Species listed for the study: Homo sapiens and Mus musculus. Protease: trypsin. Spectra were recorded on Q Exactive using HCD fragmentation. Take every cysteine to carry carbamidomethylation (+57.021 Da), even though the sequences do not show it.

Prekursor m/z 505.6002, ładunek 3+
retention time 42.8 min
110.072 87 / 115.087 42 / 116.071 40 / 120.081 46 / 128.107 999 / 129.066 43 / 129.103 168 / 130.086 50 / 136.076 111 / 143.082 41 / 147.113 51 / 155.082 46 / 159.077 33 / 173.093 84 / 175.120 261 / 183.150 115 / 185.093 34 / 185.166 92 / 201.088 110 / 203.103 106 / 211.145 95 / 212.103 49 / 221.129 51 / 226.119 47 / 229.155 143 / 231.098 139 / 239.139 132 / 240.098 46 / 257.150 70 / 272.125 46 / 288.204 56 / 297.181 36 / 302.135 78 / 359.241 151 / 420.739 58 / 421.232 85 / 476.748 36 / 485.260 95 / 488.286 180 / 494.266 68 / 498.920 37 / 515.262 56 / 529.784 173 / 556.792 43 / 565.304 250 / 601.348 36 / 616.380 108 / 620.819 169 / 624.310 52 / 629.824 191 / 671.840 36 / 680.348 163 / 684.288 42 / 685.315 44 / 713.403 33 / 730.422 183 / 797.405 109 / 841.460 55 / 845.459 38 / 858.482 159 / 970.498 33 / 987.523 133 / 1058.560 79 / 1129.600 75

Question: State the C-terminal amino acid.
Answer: Residue: arginine (R).

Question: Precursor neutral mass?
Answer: In daltons, 1513.779, from (m/z − 1.00728) × 3.

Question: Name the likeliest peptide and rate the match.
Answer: (+42.01)-LTEAAEQNKEAIR (0.90)

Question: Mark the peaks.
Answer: 175.120 is y1 | 288.204 is y2 | 359.241 is y3 | 488.286 is y4 | 616.380 is y5 | 730.422 is y6 | 858.482 is y7 | 987.523 is y8 | 494.266 is y8²⁺ | 1058.560 is y9 | 529.784 is y9²⁺ | 1129.600 is y10 | 565.304 is y10²⁺ | 629.824 is y11²⁺ | 680.348 is y12²⁺ | 257.150 is b2 | 841.460 is y7-NH3 | 420.739 is y7-H2O²⁺ | 421.232 is y7-NH3²⁺ | 970.498 is y8-NH3 | 485.260 is y8-H2O²⁺ | 556.792 is y10-NH3²⁺ | 620.819 is y11-H2O²⁺ | 671.840 is y12-NH3²⁺ | 239.139 is b2-H2O | 128.107 is a1 | 229.155 is a2 | 115.087 is int. AA-CO | 143.082 is int. AA | 173.093 is int. EA-CO | 201.088 is int. EA | 203.103 is int. TE-CO | 231.098 is int. TE | 272.125 is int. EAA | 302.135 is int. TEA

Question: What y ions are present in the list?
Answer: y1, y2, y3, y4, y5, y6, y7, y8, y9, y10, y11 and y12.

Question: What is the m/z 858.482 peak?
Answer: Assignment for m/z 858.482: y7, i.e. the last 7 residues (QNKEAIR), charge 1+.

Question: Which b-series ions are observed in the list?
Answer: b2.